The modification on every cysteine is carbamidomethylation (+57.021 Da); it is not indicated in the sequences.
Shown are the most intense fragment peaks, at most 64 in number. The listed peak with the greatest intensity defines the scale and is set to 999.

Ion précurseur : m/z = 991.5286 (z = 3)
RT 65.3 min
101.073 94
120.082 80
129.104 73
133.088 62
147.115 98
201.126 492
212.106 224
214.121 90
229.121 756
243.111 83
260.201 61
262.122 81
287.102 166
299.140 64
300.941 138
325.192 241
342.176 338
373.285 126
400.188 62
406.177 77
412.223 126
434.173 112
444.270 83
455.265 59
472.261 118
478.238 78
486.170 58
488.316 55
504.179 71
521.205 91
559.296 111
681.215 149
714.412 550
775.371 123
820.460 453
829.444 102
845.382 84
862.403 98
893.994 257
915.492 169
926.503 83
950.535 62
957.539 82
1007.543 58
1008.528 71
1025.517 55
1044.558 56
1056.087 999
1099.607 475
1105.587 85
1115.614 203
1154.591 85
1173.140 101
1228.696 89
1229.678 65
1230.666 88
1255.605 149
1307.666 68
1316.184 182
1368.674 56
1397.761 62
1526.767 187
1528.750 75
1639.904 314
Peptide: DLLN(deam)GNFSPNLFPNSLISAKDPEDLLK 0.80; or DLLNGN(deam)FSPNLFPNSLISAKDPEDLLK 0.15
Source protein: GTPase HflX (hflX, A0AAW8RAT5) | Species: Carnobacterium divergens | Neutral mass: 2971.564 Da
Fragment assignments for the leading candidate: {"120.082": "Imm-F", "129.104": "y(1)-H2O+", "147.115": "y(1)+", "201.126": "a(2)+", "212.106": "int. PN", "229.121": "b(2)+", "260.201": "y(2)+", "262.122": "int. NF", "287.102": "int. N(deam)GN", "299.140": "int. SPN", "325.192": "int. PNL", "373.285": "y(3)+", "400.188": "int. LN(deam)GN", "406.177": "int. GNFS", "412.223": "int. SPNL", "434.173": "int. N(deam)GNF", "472.261": "int. PNLF", "488.316": "y(4)+", "714.412": "y(6)+", "775.371": "b(7)+", "820.460": "y(15)++", "829.444": "y(7)+", "845.382": "b(8)-NH3+", "862.403": "b(8)+", "893.994": "y(16)++", "915.492": "y(25)+++", "950.535": "y(17)++", "957.539": "y(8)+", "1056.087": "y(19)++", "1099.607": "y(20)++", "1115.614": "y(10)+", "1173.140": "y(21)++", "1228.696": "y(11)+", "1307.666": "y(24)-NH3++", "1316.184": "y(24)++", "1639.904": "y(15)+"}

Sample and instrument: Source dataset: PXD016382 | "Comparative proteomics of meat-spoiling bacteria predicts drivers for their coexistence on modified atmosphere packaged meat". The sample: material: bacterial cells; medium: meat simulation medium; time: exponential growth phase. The digest was prepared with trypsin. MS/MS on Q Exactive HF-X, fragmentation by HCD.